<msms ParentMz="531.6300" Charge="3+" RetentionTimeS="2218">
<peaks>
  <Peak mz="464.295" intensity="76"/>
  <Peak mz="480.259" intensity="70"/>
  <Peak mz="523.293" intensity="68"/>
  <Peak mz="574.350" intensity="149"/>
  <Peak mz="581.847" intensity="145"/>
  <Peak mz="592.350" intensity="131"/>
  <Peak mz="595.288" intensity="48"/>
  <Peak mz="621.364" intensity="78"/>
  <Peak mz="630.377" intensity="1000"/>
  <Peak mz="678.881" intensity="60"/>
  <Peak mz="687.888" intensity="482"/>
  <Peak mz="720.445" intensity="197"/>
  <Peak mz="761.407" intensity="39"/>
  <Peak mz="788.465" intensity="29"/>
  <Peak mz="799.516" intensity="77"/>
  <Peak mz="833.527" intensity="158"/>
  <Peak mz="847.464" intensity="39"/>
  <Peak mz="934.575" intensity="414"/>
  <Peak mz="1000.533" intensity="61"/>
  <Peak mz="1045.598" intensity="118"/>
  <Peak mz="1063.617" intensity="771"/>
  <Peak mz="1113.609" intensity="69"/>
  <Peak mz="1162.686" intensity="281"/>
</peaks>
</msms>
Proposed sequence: AFDPVETIKQGFIK - 99%
Mods: none | Calculated mass: 1591.8610 Da | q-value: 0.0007 | Measured neutral mass: 1591.868 Da
Ion assignments: y5 592.35, y6 720.45, y7 833.53, y8 934.58, y9 1063.62, y10 1162.69, y10^2+ 581.85, y11^2+ 630.38, y12^2+ 687.89, y9-H2O 1045.60, y11-H2O^2+ 621.36, y12-H2O^2+ 678.88

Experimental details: The sample is from Arabidopsis thaliana. Recorded for this sample: strain: Col-0; time: 2.5 weeks growth; medium: soil, 16 hour photoperiod. Protease: trypsin. The instrument was Q Exactive.